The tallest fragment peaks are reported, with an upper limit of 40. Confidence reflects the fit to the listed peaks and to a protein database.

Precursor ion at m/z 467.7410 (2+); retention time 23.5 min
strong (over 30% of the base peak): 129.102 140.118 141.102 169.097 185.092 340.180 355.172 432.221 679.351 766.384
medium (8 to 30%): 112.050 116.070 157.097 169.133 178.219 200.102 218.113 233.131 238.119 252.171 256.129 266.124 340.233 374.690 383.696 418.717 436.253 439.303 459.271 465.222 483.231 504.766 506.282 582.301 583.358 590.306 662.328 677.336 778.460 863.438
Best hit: APSPVQHQA
Reliability: 99%
Mods: none
Chemical formula: C40H63N13O13
Monoisotopic mass: 933.4668 Da
Precursor error: +0.7 ppm
Backbone bonds with an ion: 7 of 8
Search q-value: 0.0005
Protein match: Ataxin-2-like protein (ATXN2L, Q8WWM7)
Position in protein: 890-898
Organism: Homo sapiens
Observed mass: 933.467 Da
Identified fragments:
m/z 141.102: a2
m/z 157.097: internal PS-CO
m/z 169.097: b2
m/z 185.092: internal PS
m/z 200.102: y2-H2O
m/z 218.113: y2
m/z 238.119: b3-H2O
m/z 256.129: b3
m/z 266.124: internal QH
m/z 340.180: y6^2
m/z 355.172: y3
m/z 374.690: y7-H2O^2
m/z 383.696: y7^2
m/z 432.221: y8^2
m/z 465.222: y4-H2O
m/z 483.231: y4
m/z 582.301: y5
m/z 590.306: internal PVQHQ
m/z 662.328: y6-NH3
m/z 679.351: y6
m/z 766.384: y7
m/z 863.438: y8

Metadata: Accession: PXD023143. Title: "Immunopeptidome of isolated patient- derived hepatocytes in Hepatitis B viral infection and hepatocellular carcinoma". The biological source of the sample is Homo sapiens. Digestion: none; peptides measured without protease treatment. Spectra were recorded on Orbitrap Fusion Lumos using HCD fragmentation.